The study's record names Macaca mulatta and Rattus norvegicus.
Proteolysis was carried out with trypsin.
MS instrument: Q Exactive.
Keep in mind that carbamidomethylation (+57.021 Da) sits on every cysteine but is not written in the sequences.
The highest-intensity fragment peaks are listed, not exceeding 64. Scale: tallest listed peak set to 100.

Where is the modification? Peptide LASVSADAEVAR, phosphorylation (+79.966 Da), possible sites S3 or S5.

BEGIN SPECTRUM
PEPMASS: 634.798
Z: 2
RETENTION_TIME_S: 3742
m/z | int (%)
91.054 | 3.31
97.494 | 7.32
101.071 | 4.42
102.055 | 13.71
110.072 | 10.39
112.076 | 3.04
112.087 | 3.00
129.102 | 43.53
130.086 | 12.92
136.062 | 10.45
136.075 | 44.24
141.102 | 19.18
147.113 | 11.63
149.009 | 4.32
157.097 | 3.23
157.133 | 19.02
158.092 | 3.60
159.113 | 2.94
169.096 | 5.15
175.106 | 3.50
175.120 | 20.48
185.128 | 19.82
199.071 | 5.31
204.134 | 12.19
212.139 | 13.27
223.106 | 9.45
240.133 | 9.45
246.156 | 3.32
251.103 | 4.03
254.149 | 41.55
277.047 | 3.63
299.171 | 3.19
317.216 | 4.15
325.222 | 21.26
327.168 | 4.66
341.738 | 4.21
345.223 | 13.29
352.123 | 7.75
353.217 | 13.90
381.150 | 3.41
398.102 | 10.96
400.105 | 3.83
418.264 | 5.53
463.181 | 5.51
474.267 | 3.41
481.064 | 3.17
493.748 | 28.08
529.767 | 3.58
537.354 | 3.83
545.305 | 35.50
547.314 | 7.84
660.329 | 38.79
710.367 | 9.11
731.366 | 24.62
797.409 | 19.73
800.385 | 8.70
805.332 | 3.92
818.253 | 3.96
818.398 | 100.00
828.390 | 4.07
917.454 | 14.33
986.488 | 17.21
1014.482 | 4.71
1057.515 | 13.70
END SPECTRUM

The fragment evidence, b3+ at 352.123 and y8+ at 818.398, agrees with S3 but not with S5. The site is S3, that is, LAS(ph)VSADAEVAR.

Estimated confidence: 0.99
Peak identities:
102.055	E immonium
112.087	R-NH3 immonium
157.133	a2+
158.092	y1-NH3+
175.120	y1+
185.128	b2+
246.156	y2+
254.149	b3-H3PO4+
345.223	y3+
352.123	b3+
353.217	b4-H3PO4+
474.267	y4+
493.748	y10-H3PO4++
545.305	y5+
660.329	y6+
731.366	y7+
800.385	y8-H2O+
818.398	y8+
986.488	y10-H3PO4+